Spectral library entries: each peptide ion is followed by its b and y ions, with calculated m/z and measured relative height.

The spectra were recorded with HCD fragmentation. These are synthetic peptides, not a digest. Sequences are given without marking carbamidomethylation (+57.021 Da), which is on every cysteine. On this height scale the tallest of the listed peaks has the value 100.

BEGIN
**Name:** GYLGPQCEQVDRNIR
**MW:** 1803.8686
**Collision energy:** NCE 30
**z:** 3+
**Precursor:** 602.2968
MZ	relative abundance	Ion
175.119	3	y(1)
221.092	14	b(2)
334.176	3	b(3)
391.198	1	b(4)
450.754	2	y(7)++
515.275	2	y(8)++
558.347	3	y(4)
595.291	9	y(9)++
659.320	6	y(10)++
707.846	37	y(11)++
736.357	100	y(12)++
792.899	30	y(13)++
END

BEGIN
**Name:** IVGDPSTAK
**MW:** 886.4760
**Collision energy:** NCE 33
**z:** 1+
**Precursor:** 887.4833
MZ	relative abundance	Ion
147.113	2	y(1)
213.160	5	b(2)
218.150	3	y(2)
319.198	8	y(3)
385.208	6	b(4)
406.230	4	y(4)
482.261	1	b(5)
503.282	100	y(5)
569.293	2	b(6)
618.309	3	y(6)
670.341	3	b(7)
675.331	10	y(7)
741.378	5	b(8)
774.399	4	y(8)
END

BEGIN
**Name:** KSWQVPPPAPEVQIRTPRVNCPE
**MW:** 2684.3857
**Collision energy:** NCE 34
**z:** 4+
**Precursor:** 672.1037
MZ	relative abundance	Ion
148.060	25	y(1)
245.113	16	y(2)
265.640	3	b(4)++
315.174	5	b(5)++
363.700	33	b(6)++
405.144	3	y(3)
412.227	9	b(7)++
530.272	12	b(4)
565.626	11	y(14)+++
621.325	3	y(10)++
629.341	82	b(5)
654.007	21	y(17)+++
685.354	5	y(11)++
686.358	8	y(18)+++
726.393	17	b(6)
734.888	20	y(12)++
799.409	15	y(13)++
847.936	100	y(14)++
883.454	20	y(15)++
931.981	92	y(16)++
980.507	33	y(17)++
991.536	5	b(9)
1029.033	5	y(18)++
END

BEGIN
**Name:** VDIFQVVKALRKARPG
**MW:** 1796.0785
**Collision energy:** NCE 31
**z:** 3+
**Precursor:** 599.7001
MZ	relative abundance	Ion
173.092	21	y(2)
215.103	16	b(2)
328.187	16	b(3)
434.777	5	y(8)++
475.255	2	b(4)
498.825	8	y(9)++
548.359	26	y(10)++
597.893	43	y(11)++
603.314	3	b(5)
661.923	73	y(12)++
735.457	100	y(13)++
791.999	35	y(14)++
849.512	33	y(15)++
END

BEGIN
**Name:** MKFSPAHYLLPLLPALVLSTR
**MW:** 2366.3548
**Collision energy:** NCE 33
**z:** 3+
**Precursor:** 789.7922
MZ	relative abundance	Ion
175.119	3	y(1)
260.143	4	b(2)
276.167	1	y(2)
363.199	4	y(3)
400.200	4	b(7)++
407.211	2	b(3)
428.766	21	y(8)++
476.283	10	y(4)
481.731	5	b(8)++
485.308	3	y(9)++
494.243	1	b(4)
538.273	7	b(9)++
575.351	12	y(5)
590.377	2	y(11)++
594.815	11	b(10)++
643.342	18	b(11)++
662.333	2	b(6)
688.435	14	y(6)
699.884	14	b(12)++
756.426	4	b(13)++
759.472	11	y(7)
799.392	2	b(7)
804.952	1	b(14)++
856.525	100	y(8)
962.455	2	b(8)
969.609	10	y(9)
1075.539	6	b(9)
1082.693	3	y(10)
1179.746	21	y(11)
1188.623	17	b(10)
1292.830	3	y(12)
1398.760	4	b(12)
1405.914	1	y(13)
1511.844	5	b(13)
END

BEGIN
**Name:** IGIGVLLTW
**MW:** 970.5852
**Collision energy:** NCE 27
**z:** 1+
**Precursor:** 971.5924
MZ	relative abundance	Ion
205.097	38	y(1)
306.145	56	y(2)
440.287	100	b(5)
553.371	91	b(6)
666.455	42	b(7)
767.503	43	b(8)
END

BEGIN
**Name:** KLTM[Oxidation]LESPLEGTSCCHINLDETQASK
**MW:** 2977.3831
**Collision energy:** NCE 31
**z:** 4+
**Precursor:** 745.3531
MZ	relative abundance	Ion
147.113	30	y(1)
234.145	40	y(2)
242.186	5	b(2)
305.182	29	y(3)
343.234	6	b(3)
410.218	13	b(7)++
433.241	9	y(4)
458.744	9	b(8)++
490.269	14	b(4)
534.288	17	y(5)
603.353	17	b(5)
628.318	6	y(11)++
663.331	24	y(6)
708.333	13	y(12)++
732.396	26	b(6)
778.358	25	y(7)
788.348	17	y(13)++
819.428	100	b(7)
831.864	24	y(14)++
862.389	7	b(15)++
882.388	9	y(15)++
891.442	16	y(8)
910.899	39	y(16)++
975.420	26	y(17)++
1005.485	37	y(9)
1029.565	21	b(9)
1118.569	16	y(10)
1255.628	13	y(11)
END

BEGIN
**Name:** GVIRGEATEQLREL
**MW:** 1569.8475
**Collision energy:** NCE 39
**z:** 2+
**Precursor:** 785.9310
MZ	relative abundance	Ion
132.102	4	y(1)
157.097	20	b(2)
270.181	9	b(3)
417.246	17	y(3)
426.282	34	b(4)
457.241	7	b(9)++
483.304	4	b(5)
530.330	14	y(4)
612.346	28	b(6)
651.344	11	y(11)++
655.862	32	b(12)++
658.388	34	y(5)
683.383	24	b(7)
707.886	10	y(12)++
720.384	9	b(13)++
784.431	28	b(8)
787.431	14	y(6)
888.479	20	y(7)
913.474	77	b(9)
959.516	45	y(8)
1041.532	54	b(10)
1088.558	16	y(9)
1145.580	100	y(10)
1154.616	14	b(11)
END

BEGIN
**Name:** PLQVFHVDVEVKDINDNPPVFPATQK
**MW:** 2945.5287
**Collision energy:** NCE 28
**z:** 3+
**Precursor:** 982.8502
MZ	relative abundance	Ion
147.113	5	y(1)
211.144	10	b(2)
275.171	8	y(2)
339.203	36	b(3)
376.219	12	y(3)
438.271	26	b(4)
492.779	34	y(9)++
518.285	4	b(9)++
544.309	63	y(5)
582.806	6	b(10)++
585.340	11	b(5)
691.377	31	y(6)
722.398	12	b(6)
753.901	32	b(13)++
810.443	17	b(14)++
821.467	15	b(7)
842.439	5	y(15)++
867.465	13	b(15)++
887.499	37	y(8)
924.978	35	b(16)++
936.494	9	b(8)
982.000	39	b(17)++
984.551	100	y(9)
1030.526	12	b(18)++
1035.562	8	b(9)
1063.542	14	y(19)++
1098.594	24	y(10)
1113.076	11	y(20)++
1128.587	17	b(20)++
1164.605	20	b(10)
1181.605	19	y(21)++
1202.121	16	b(21)++
1213.621	11	y(11)
1255.140	15	y(22)++
1263.673	22	b(11)
1304.674	9	y(23)++
1327.664	24	y(12)
END

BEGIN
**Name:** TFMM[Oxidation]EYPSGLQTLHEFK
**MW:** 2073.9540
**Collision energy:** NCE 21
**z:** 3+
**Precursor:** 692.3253
MZ	relative abundance	Ion
147.113	6	y(1)
249.123	37	b(2)
294.181	3	y(2)
380.164	4	b(3)
527.199	9	b(4)
560.283	5	y(4)
580.309	3	y(10)++
628.835	25	y(11)++
656.242	9	b(5)
710.367	17	y(12)++
774.888	22	y(13)++
819.305	5	b(6)
848.406	49	y(14)++
902.473	5	y(7)
913.926	100	y(15)++
1256.663	7	y(11)
END

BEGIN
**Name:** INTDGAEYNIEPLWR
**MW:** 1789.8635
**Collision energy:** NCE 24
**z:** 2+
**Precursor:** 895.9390
MZ	relative abundance	Ion
175.119	12	y(1)
228.134	24	b(2)
329.182	10	b(3)
361.198	9	y(2)
444.209	11	b(4)
474.282	3	y(3)
501.230	2	b(5)
545.788	1	y(8)++
571.335	100	y(4)
572.267	8	b(6)
610.309	1	y(9)++
645.828	1	y(10)++
674.338	1	y(11)++
700.378	56	y(5)
701.310	10	b(7)
731.852	1	y(12)++
782.376	15	y(13)++
813.462	20	y(6)
839.397	7	y(14)++
864.373	8	b(8)
927.505	41	y(7)
978.416	7	b(9)
1090.568	45	y(8)
1219.611	35	y(9)
1290.648	9	y(10)
1317.596	1	b(12)
1347.669	20	y(11)
1430.680	1	b(13)
1462.696	14	y(12)
1563.744	12	y(13)
1616.759	1	b(14)
1677.787	1	y(14)
END

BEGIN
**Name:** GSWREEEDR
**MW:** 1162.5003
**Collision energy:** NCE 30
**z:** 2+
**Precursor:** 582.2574
MZ	relative abundance	Ion
145.061	5	b(2)
175.119	100	y(1)
290.146	71	y(2)
417.191	2	y(6)++
419.188	17	y(3)
487.241	8	b(4)
510.231	27	y(7)++
548.231	17	y(4)
553.747	1	y(8)++
616.284	8	b(5)
677.274	25	y(5)
745.326	18	b(6)
874.369	58	b(7)
989.396	90	b(8)
END